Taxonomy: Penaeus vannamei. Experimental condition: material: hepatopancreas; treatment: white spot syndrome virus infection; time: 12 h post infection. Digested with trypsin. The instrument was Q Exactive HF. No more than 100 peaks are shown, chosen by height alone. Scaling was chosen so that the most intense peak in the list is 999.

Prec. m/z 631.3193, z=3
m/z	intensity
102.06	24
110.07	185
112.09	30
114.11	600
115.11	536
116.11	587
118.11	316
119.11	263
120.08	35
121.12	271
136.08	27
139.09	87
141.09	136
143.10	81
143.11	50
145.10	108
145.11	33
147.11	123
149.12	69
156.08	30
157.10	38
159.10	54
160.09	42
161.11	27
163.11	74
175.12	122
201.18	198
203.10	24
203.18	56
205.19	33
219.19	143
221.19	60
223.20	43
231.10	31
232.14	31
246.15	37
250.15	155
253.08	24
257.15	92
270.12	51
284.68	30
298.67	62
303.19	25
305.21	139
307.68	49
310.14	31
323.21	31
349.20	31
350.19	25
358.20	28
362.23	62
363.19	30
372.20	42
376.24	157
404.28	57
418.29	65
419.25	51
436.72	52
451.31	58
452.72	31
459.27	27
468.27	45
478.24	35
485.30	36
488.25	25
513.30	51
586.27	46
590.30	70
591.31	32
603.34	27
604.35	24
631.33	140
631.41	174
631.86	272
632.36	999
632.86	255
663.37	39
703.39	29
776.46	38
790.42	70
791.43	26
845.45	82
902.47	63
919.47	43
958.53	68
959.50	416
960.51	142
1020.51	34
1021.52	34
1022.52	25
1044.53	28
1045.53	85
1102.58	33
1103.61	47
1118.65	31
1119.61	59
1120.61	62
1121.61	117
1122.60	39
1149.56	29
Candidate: [+304.2054]-AHTEETESIMQVGR
Match probability: 0.99
Not ruled out: none in contention
Modifications: an iTRAQ 8-plex tag on the N-terminus | Elemental formula: C71[13C]7H130N23[15N]O28S | Calculated monoisotopic mass: 1890.9412 Da | Matched intensity: 41% | Bond coverage: 12 of 13 | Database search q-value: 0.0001 | Protein match: Sulfatase N-terminal domain-containing protein (C7M84_000179, A0A423TX87)
Ions assigned: y1 = 175.12, y2 = 232.14, y4 = 459.27, y5 = 590.30, y6 = 703.39, y7 = 790.42, y8 = 919.47, y9 = 1020.51, y10 = 1149.56, b1 = 376.24, b2 = 513.30, b2++ = 257.15, b3++ = 307.68, b4++ = 372.20, b5++ = 436.72, b3-H2O++ = 298.67, b4-H2O++ = 363.19, b6-H2O++ = 478.24, b8-H2O++ = 586.27, a2 = 485.30, imm(E) = 102.06, imm(H) = 110.07, imm(R-NH3) = 112.09, tag reporter = 114.11, tag reporter = 115.11, tag reporter = 116.11, tag reporter = 118.11, tag reporter = 119.11, tag reporter = 121.12, y5 13C = 591.31, y7 13C = 791.43, y9 13C = 1021.52, y9 13C2 = 1022.52